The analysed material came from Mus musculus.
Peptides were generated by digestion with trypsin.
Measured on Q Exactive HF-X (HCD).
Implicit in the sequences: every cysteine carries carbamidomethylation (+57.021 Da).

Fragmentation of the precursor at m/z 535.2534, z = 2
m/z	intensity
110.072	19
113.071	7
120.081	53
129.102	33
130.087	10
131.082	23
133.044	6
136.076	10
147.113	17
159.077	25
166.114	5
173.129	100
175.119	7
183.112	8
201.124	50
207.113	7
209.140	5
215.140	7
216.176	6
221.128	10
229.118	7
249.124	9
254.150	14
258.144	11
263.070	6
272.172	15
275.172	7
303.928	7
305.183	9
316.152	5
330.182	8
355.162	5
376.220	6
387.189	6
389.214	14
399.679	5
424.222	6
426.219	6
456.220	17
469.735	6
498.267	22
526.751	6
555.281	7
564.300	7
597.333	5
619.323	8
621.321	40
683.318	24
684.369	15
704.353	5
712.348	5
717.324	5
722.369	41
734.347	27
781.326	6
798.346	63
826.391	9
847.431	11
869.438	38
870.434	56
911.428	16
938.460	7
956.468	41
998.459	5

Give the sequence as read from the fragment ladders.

Precursor at m/z 535.2534 and 2+, hence neutral mass 1068.492 Da.

y series, read from the C-terminus, starting from water plus a proton (19.018):
y1 147.113: +128.095 = K
y2 275.172: +128.059 = Q
y3 389.214: +114.042 = N
y5 683.318: +294.104 = perhaps F + M(+15.99), or M + Y (order unknown)
y6 798.346: +115.028 = D
y7 911.428: +113.082 = L/I
y8 998.459: +87.031 = S
Last y ion to whole peptide (MH+): 71.04 = A

b series, N-terminal residue first, counted from a proton (1.007):
b2 159.077: +158.070 = perhaps A + S, or G + T (order unknown)
b4 387.189: +228.112 = perhaps D + L/I, or E + V, or M + P (order unknown)

Partial sequence: ASLD{294.104}NQK. Each L may be isoleucine.

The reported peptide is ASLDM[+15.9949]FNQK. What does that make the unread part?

M[+15.9949]F accounts for the 294.104 gap (calc. 294.104).
Whole peptide: calculated 1068.491 Da, measured 1068.492.

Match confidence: very strong
Interpreted peaks: 120.081 immonium F, 129.102 y1-H2O+, 130.087 y1-NH3+, 131.082 a2+, 147.113 y1+, 159.077 b2+, 254.150 b3-H2O+, 258.144 y2-NH3+, 275.172 y2+, 316.152 internal SLD, 387.189 b4+, 389.214 y3+, 399.679 y6++, 424.222 y7-CH4SO++, 456.220 y7++, 619.323 y5-CH4SO+, 683.318 y5+, 734.347 y6-CH4SO+, 781.326 y6-NH3+, 798.346 y6+, 847.431 y7-CH4SO+, 911.428 y7+, 998.459 y8+
Probably co-isolated: SIGESVPEPR [z=2] - 175.119 y1+, 201.124 b2+, 272.172 y2+, 498.267 y4+, 597.333 y5+, 684.369 y6+, 870.434 y8+